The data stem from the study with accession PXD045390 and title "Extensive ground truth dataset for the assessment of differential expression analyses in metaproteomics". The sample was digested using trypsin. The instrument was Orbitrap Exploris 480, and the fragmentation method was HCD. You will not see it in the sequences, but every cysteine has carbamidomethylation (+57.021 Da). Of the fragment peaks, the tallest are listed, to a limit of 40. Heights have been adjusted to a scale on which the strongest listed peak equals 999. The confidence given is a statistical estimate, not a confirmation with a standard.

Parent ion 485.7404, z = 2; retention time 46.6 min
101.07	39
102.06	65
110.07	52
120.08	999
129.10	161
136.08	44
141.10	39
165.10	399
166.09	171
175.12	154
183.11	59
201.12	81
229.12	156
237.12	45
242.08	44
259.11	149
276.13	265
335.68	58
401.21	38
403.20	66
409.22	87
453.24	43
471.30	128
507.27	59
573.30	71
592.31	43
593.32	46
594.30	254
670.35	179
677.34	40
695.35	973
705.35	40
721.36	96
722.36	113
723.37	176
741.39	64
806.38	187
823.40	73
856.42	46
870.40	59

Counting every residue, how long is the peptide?
The peptide is 8 residues long.

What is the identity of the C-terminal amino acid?
Arginine, symbol R.

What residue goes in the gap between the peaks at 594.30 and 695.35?
The gap is 101.05, which matches threonine (T), residue mass 101.05.

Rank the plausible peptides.
FQTGQSFR
Certainty: near certain, 99%
Lower-ranked matches: none in contention

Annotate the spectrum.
[(175.12, "y1"), (409.22, "y3"), (594.30, "y5"), (695.35, "y6"), (823.40, "y7"), (276.13, "b2"), (677.34, "y6-18"), (806.38, "y7-17"), (403.20, "y7-18^2"), (259.11, "b2-17"), (101.07, "immonium Q"), (120.08, "immonium F")]

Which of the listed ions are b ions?
b2.

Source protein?
D-lactate dehydrogenase (cytochrome) (RL3261, Q1ME77, Rhizobium johnstonii), residues 31 to 38 (shared; other genes: 16).

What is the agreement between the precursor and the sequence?
Error -0.6 ppm vs. calculated m/z 485.7407.